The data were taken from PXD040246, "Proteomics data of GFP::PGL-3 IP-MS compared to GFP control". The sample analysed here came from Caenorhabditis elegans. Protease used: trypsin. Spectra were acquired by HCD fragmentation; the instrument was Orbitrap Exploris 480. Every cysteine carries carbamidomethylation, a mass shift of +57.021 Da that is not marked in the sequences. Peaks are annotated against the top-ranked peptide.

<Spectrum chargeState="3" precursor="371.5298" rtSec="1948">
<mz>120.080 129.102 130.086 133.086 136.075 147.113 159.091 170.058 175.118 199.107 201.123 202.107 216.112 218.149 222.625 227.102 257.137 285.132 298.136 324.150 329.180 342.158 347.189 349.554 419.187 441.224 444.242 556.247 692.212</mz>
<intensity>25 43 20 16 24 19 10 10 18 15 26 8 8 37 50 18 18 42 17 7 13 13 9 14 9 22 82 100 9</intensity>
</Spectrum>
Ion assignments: 147.113 [y1 +K] | 218.149 [y2 +A] | 347.189 [y3 +E] | 444.242 [y4 +P] | 222.625 [y4(2+)] | 285.132 [b2 +HF] | 342.158 [b3 +G] | 441.224 [b4 +V] | 556.247 [b5 +D] | 129.102 [y1-H2O] | 130.086 [y1-NH3] | 201.123 [y2-NH3] | 329.180 [y3-H2O] | 324.150 [b3-H2O] | 257.137 [a2] | 199.107 [int(PE-CO)] | 227.102 [int(PE)] | 298.136 [int(PEA)] | 120.080 [Imm-F]
Sequence: HFGVDIPEAK (very high, 99%)
Modifications: none | Chemical formula: C51H77N13O15 | Mass error: +1.2 ppm | Explained intensity: 82% | Cleavages seen: 8 of 9 | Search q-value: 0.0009 | Protein match: Thioredoxin domain-containing protein (txdc-12.1, Q9NA78) | Residues: 160-169